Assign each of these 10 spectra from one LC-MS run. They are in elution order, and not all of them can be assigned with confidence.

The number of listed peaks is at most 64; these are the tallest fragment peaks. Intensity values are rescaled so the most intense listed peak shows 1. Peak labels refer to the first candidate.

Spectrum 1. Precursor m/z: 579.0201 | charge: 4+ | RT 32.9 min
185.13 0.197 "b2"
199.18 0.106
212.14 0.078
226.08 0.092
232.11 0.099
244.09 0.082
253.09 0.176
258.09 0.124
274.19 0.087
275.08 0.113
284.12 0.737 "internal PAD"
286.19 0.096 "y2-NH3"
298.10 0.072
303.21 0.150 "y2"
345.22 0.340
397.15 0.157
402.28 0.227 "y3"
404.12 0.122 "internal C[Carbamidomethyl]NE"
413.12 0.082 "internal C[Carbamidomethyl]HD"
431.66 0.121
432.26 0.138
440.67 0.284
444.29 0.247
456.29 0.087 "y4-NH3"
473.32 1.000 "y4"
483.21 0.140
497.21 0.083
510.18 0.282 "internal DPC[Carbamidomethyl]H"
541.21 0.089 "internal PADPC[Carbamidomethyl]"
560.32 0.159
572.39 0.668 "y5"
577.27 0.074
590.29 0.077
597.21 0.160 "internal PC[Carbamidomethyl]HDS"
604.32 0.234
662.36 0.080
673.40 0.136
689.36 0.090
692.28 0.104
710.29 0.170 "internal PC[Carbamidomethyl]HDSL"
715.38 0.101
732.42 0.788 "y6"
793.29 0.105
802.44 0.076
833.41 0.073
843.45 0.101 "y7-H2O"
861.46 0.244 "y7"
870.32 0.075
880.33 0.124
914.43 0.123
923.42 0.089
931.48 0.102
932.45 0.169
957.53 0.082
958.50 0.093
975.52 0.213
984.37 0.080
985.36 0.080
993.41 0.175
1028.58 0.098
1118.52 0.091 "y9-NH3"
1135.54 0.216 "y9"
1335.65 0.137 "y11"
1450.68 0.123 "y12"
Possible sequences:
1) ALPADPC[Carbamidomethyl]HDSLC[Carbamidomethyl]NEC[Carbamidomethyl]VAVRK via the M+1 peak, probability 99%
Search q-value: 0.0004
Source protein: Zinc transporter (LMXM_28_1930, E9B012)

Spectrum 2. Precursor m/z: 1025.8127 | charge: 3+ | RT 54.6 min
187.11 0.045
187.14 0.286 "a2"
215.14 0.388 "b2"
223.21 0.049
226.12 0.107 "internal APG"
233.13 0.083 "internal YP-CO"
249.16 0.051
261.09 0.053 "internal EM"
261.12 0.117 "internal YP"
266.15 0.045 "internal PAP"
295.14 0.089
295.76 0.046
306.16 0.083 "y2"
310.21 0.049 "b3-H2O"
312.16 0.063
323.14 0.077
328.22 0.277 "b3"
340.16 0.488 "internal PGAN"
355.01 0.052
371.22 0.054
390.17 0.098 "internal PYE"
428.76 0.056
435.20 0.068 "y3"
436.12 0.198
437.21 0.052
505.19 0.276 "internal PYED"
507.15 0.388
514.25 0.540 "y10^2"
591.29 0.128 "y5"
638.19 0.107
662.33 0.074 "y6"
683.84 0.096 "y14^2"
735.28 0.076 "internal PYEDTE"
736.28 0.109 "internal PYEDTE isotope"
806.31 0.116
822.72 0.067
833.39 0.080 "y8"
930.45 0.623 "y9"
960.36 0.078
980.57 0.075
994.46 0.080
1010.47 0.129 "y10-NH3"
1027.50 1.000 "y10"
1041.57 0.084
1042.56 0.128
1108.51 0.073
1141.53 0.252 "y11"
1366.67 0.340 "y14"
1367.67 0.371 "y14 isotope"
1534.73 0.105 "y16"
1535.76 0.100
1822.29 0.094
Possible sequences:
1) TLIYPYEDTEAGDAPAPGANPPGNAGVEMR via the M+2 peak, probability 90%
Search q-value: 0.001
Source protein: Chorein N-terminal domain-containing protein (LMXM_16_0780, E9AQN7)

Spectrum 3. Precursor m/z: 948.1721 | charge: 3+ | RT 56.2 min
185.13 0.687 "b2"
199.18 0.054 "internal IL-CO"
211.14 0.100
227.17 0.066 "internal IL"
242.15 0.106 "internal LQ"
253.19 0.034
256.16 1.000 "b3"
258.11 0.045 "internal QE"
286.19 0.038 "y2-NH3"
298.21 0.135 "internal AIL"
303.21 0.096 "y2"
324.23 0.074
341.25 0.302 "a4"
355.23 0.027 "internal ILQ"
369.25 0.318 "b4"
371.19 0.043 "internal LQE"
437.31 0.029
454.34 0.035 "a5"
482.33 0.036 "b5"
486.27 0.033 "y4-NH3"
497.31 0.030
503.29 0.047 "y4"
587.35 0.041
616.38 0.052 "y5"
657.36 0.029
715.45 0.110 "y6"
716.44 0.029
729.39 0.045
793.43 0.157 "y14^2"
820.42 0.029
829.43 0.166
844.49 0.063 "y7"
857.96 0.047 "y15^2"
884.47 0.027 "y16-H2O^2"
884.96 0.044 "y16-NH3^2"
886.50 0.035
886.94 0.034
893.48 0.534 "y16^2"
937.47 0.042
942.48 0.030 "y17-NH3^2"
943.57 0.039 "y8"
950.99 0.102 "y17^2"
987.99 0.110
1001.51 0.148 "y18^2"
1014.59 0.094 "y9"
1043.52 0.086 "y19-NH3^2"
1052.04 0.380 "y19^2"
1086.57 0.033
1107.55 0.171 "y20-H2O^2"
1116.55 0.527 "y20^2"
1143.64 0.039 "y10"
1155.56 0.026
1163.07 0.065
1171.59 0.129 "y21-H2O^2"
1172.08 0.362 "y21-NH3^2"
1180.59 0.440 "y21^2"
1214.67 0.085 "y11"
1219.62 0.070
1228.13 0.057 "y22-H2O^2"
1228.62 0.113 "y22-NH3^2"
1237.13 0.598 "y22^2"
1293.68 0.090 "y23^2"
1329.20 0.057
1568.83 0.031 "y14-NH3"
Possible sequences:
1) LAAILQETTDAESQRAEAVEVLAERK via the M+1 peak, probability 99%
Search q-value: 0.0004
Source protein: Uncharacterized protein (LMXM_27_1220, E9AZ25)

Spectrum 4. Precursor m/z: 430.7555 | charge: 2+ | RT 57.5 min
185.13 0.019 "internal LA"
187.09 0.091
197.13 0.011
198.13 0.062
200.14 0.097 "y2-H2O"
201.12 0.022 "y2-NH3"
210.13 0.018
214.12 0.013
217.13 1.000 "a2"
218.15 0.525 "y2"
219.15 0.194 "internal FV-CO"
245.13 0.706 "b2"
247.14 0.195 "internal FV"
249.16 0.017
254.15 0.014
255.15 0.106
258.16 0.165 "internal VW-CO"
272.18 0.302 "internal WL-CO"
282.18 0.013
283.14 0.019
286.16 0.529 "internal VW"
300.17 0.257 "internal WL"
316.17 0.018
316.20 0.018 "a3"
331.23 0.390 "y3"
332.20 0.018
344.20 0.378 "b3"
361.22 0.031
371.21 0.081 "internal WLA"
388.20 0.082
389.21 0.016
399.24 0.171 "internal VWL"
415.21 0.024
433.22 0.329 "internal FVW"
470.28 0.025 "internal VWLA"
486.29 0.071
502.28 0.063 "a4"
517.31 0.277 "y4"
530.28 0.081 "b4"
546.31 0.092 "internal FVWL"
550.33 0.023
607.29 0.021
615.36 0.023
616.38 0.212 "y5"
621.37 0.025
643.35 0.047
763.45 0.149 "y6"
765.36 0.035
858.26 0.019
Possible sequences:
1) PFVWLAK, probability 98%
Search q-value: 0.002
Source protein: GTP-binding nuclear protein (LMXM_25_1420, E9AXM1)

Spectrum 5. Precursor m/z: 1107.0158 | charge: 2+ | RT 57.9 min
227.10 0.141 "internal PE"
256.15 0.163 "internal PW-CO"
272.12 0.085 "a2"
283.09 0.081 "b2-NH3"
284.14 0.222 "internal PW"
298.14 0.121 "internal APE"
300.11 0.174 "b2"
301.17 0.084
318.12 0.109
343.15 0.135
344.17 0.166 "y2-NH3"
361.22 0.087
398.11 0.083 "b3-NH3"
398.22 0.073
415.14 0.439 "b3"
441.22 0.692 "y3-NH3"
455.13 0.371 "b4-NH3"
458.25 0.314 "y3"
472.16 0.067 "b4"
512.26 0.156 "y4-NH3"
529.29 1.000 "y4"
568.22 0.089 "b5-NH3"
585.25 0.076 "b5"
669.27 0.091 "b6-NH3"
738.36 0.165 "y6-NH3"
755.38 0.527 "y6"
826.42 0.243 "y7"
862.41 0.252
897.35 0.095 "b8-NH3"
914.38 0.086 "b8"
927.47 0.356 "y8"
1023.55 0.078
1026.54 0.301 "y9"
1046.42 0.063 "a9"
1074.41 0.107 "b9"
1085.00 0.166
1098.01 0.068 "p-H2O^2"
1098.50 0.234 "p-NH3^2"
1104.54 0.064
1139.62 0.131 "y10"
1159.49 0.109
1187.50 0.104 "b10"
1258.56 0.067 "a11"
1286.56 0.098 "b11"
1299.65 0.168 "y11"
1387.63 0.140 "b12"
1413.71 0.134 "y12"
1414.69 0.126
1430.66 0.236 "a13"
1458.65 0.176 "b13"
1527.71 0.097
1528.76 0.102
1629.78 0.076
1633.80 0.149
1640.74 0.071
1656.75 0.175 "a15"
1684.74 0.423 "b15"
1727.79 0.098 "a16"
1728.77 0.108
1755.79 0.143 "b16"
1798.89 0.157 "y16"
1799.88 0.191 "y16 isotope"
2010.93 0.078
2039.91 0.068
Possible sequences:
1) C[Pyro-carbamidomethyl]RDGLTNNC[Carbamidomethyl]IVTAPEAPWR, probability 75%

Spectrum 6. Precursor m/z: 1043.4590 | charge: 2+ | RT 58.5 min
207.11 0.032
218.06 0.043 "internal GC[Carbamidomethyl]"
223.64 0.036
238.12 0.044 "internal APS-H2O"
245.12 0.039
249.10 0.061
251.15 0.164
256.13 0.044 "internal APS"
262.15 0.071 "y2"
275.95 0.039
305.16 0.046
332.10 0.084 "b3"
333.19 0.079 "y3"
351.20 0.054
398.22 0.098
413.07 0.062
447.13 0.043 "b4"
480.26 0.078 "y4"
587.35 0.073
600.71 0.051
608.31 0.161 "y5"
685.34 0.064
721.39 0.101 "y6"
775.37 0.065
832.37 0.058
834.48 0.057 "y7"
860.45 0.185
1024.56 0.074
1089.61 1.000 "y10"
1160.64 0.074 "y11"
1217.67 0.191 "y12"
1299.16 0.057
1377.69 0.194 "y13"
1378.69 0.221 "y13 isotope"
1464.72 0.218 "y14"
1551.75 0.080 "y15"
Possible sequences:
1) NGC[Carbamidomethyl]DSSSC[Carbamidomethyl]GAPSALLQFASR via the M+1 peak, probability 99%
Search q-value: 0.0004
Source protein: Uncharacterized protein (LMXM_22_1280, E9AVW0)

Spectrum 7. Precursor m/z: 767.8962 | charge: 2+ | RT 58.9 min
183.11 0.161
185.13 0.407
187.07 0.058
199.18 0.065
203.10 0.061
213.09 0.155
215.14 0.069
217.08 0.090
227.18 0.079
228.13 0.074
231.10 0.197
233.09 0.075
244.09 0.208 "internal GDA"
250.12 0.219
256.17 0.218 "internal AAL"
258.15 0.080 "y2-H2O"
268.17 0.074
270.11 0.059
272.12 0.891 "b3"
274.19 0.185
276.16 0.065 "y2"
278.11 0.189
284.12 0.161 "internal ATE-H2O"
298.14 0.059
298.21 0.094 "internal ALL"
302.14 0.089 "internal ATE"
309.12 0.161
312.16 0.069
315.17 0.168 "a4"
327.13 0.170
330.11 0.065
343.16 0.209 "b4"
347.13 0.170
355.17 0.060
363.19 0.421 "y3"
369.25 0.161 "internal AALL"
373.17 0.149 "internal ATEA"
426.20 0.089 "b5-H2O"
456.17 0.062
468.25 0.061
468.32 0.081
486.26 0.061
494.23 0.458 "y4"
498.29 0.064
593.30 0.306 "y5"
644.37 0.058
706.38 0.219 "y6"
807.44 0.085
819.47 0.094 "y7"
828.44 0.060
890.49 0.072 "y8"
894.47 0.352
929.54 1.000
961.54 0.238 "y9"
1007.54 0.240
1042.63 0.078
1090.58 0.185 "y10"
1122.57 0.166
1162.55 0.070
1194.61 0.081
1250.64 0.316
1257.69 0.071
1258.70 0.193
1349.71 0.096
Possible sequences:
1) VGDATEAALLVMSEK via the M+1 peak, probability 99%
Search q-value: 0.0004
Source protein: Calcium-transporting ATPase (LMXM_04_0010, E9AJY3)

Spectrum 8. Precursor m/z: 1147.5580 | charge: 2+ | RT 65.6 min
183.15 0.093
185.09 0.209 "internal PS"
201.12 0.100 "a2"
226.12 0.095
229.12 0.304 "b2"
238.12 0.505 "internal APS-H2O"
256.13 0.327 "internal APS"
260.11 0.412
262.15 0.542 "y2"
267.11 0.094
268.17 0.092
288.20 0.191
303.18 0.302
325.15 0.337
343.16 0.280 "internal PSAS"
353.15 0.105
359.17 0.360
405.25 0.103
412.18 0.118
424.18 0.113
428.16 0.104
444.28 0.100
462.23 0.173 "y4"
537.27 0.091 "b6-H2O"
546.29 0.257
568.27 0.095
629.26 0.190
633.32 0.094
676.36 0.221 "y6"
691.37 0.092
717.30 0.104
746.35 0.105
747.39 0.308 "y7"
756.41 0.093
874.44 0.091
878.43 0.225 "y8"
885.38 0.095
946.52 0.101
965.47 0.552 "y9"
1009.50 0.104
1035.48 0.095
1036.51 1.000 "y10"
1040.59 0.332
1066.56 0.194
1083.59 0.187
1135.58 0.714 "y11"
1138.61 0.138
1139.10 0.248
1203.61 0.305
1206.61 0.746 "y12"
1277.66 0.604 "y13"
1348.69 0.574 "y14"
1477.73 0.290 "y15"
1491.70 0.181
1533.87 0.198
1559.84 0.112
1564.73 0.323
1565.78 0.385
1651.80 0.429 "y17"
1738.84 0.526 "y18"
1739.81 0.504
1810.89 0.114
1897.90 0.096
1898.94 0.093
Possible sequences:
1) IDAPSASSSEAAAVASMATLAESR via the M+1 peak, probability 99%
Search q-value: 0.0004
Source protein: Uncharacterized protein (LMXM_16_0360, E9AQJ3)

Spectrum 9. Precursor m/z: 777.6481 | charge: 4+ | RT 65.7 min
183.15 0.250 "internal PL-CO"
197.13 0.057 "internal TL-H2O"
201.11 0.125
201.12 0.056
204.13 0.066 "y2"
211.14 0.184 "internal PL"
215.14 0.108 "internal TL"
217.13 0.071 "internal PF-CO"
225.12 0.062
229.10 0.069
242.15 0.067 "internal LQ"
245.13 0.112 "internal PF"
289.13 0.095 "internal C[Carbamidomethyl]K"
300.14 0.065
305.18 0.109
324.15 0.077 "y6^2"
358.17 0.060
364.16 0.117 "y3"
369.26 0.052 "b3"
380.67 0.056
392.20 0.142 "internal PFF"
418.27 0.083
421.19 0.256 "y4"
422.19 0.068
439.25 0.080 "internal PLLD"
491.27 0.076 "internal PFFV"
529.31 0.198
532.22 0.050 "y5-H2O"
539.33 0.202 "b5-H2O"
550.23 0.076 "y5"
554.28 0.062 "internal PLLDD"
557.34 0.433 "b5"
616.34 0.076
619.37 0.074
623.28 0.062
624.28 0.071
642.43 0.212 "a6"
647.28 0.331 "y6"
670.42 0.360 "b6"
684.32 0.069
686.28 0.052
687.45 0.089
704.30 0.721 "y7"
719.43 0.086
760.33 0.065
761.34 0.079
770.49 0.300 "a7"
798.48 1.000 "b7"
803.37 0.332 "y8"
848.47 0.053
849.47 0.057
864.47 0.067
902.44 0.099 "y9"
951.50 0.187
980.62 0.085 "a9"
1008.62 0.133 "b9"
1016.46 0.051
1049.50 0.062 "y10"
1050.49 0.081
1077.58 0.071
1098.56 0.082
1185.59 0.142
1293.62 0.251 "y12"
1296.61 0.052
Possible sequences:
1) RLVSTLQPLLDDSSC[Carbamidomethyl]KPFFVVGPEGC[Carbamidomethyl]GK via the M+1 peak, probability 99%
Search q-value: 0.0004
Source protein: Cytoplasmic dynein 2 heavy chain 1 (LMXM_27_1750, E9AZ75)

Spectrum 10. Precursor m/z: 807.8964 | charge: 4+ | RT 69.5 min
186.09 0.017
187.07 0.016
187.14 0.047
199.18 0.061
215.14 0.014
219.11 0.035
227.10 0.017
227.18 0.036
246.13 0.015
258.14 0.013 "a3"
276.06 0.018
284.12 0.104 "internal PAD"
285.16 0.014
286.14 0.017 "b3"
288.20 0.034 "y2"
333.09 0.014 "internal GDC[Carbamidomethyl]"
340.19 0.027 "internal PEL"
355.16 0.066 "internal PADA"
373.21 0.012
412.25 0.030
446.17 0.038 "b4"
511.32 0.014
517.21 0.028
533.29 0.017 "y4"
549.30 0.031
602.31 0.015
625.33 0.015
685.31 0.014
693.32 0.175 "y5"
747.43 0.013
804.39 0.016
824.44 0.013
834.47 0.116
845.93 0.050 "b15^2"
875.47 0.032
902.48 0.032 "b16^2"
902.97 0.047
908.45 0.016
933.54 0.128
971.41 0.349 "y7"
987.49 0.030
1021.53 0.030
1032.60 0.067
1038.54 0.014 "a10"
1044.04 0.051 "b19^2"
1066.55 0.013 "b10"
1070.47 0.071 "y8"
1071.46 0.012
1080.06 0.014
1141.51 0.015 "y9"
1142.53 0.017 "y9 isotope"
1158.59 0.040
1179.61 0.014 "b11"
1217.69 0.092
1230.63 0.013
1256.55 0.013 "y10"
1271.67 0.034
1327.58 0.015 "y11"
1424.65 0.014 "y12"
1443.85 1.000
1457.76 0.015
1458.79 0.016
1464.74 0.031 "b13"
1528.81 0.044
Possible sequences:
1) IGDC[Carbamidomethyl]LASVLHIREPELPADAVYDC[Carbamidomethyl]NMLR via the M+1 peak, probability 99%
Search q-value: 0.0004
Source protein: Uncharacterized protein (LMXM_09_1510, E9AN04)

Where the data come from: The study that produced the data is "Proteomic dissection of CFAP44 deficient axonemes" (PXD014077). Sample source (organism): Leishmania mexicana MHOM/GT/2001/U1103. The sample: strain: MHOM/GT/2001/U1103 Cas9 T7; material: flagellar skeletons (axonemes) of promastigotes; genotype: parental (Cas9 T7); extract: detergent- and salt-insoluble flagellar skeleton fraction. Peptides were produced with trypsin as the protease. Instrument: Q Exactive; fragmentation: HCD.